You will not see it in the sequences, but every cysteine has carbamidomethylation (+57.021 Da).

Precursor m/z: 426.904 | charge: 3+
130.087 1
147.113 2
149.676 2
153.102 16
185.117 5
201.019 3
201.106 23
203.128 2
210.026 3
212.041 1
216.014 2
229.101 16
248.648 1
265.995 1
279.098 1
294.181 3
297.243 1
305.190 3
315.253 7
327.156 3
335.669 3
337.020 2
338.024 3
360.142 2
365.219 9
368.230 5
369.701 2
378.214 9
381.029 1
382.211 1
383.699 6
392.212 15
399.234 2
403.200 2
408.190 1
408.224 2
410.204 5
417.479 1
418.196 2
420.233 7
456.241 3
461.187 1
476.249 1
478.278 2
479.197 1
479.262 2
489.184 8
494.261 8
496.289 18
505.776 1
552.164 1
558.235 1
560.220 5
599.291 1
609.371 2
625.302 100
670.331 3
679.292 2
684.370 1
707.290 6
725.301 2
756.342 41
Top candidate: GLHYQALQVLH
Estimated probability: 99%
Mods: none
Formula: C59H91N17O15
Theoretical neutral mass: 1277.6881 Da
Bond coverage: 5 of 10
Source protein: Probable glycine dehydrogenase (decarboxylating) subunit 1 (gcvPA, P64217)
Cleavage: one end was not made by the enzyme
Fragment ions: b2-18 (153.102); y4^2 (248.648); y5^2 (305.190); b6-17^2 (327.156); b6^2 (335.669); y3 (368.230); b7-17^2 (383.699); b7^2 (392.212); b8^2 (456.241); YQAL internal (476.249); y4-18 (478.278); y4-17 (479.262); y4 (496.289); b9^2 (505.776); b5 (599.291); y5 (609.371); b6 (670.331)

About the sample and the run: Organism: Staphylococcus aureus. Conditions of this sample: strain: USA300 JE2; material: cells; medium: tryptic soy agar with 100 mM MgCl2; time: 24 h growth; extract: streptavidin enrichment of probe-labelled proteins. Digestion protease: trypsin. Precursors were fragmented using CID; instrument: LTQ Orbitrap.